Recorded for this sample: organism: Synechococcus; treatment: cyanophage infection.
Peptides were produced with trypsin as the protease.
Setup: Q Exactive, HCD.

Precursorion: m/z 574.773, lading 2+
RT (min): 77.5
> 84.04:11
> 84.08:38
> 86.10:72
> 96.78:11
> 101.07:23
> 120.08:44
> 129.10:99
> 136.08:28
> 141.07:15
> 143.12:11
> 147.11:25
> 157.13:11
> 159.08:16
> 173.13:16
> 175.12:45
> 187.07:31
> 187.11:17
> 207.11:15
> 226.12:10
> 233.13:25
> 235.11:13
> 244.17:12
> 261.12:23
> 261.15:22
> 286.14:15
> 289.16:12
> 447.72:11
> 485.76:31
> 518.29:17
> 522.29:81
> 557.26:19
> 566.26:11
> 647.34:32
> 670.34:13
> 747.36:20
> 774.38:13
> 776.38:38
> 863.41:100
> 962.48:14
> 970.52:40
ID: ADVSEETLER
Conf.: almost certain
PTMs: none
Monoisotopic mass: 1147.5357 Da
Explained intensity: 37%
Measured neutral mass: 1147.531 Da
Order taken from the database: A1-D2, T7-E9
Peak assignments:
84.04,immonium E-H2O
86.10,immonium L/I
159.08,a2+
175.12,y1+
187.07,b2+
286.14,b3+
518.29,y4+
566.26,p-NH3++
647.34,y5+
776.38,y6+
863.41,y7+
962.48,y8+